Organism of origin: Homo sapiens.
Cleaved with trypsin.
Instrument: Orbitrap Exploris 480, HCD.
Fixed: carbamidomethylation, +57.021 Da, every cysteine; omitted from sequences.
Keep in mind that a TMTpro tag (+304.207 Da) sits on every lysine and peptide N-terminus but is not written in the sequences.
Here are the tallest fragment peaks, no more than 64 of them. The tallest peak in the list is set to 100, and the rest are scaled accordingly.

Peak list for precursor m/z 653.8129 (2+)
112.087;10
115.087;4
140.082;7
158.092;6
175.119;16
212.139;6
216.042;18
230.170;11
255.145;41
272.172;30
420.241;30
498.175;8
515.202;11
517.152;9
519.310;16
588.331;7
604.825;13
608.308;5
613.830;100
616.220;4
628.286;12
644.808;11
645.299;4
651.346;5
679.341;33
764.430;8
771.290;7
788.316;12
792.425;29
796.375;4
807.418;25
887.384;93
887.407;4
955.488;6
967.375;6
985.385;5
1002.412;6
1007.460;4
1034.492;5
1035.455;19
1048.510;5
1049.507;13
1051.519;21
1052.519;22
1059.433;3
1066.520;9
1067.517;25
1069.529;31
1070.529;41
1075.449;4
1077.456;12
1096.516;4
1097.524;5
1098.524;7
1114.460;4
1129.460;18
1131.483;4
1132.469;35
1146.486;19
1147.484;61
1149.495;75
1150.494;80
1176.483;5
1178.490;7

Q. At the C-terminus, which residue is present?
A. Arginine [R].

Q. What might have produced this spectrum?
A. DVCLY[+79.9663]PR - 99%

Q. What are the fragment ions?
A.
887.384: y_6
255.145: y_2-NH3
679.341: b_3
420.241: b_1
272.172: y_2
792.425: b_4
1035.455: b_5
216.042: Imm-Y(ph)
519.310: b_2
175.119: y_1
604.825: precursor-H3PO4^2
628.286: y_4
788.316: y_5
644.808: precursor-H2O^2
515.202: y_3
112.087: Imm-R-NH3
517.152: int CLY[+79.9663]
764.430: a_4
498.175: y_3-NH3
771.290: y_5-NH3
158.092: y_1-NH3
651.346: a_3
645.299: precursor-NH3^2
1007.460: a_5
616.220: int VCLY[+79.9663]

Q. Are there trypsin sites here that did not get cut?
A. The peptide contains none.

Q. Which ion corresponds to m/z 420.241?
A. m/z 420.241 is due to b_1, that is, the first residue (D), charge 1+.

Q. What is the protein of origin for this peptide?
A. Asparagine--tRNA ligase, cytoplasmic (NARS1, O43776), residues 535 to 541.

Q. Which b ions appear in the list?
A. b1, b2, b3, b4 and b5.